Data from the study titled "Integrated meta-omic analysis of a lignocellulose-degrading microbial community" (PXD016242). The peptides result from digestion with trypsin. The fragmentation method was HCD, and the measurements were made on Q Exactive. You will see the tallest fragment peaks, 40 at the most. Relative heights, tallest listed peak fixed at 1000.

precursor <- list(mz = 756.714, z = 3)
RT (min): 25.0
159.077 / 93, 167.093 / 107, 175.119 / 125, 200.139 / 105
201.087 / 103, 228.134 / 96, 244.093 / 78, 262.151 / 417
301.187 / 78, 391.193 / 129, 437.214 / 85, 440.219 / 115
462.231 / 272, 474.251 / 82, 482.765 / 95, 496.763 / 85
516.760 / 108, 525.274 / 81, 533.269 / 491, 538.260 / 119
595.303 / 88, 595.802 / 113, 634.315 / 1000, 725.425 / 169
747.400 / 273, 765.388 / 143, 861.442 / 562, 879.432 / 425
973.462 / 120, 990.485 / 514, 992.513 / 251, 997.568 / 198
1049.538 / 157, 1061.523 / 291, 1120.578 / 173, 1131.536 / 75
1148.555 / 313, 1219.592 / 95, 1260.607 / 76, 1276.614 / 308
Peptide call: (+57.02)-LEHTINNLGASAENLTAAESR (confidence 0.50) or LEH(+57.02)TINNLGASAENLTAAESR (confidence 0.15) or something unlisted (confidence 0.35)
Precursor neutral mass: 2267.120 Da
Matched peaks (best match):
  159.077 internal AS
  175.119 y1
  200.139 internal IN-CO
  201.087 internal AE
  228.134 internal IN
  244.093 internal EN
  262.151 y2
  391.193 y3
  437.214 b3
  440.219 b7 2+
  462.231 y4
  496.763 b8 2+
  516.760 b9-NH3 2+
  525.274 b9 2+
  533.269 y5
  538.260 b4
  595.303 b11-H2O 2+
  595.802 b11-H2O 2+ isotope
  634.315 y6
  747.400 y7
  765.388 b6
  861.442 y8
  879.432 b7
  973.462 y9-NH3
  990.485 y9
  992.513 b8
  1049.538 b9
  1061.523 y10
  1120.578 b10
  1131.536 y11-NH3
  1148.555 y11
  1219.592 y12
  1276.614 y13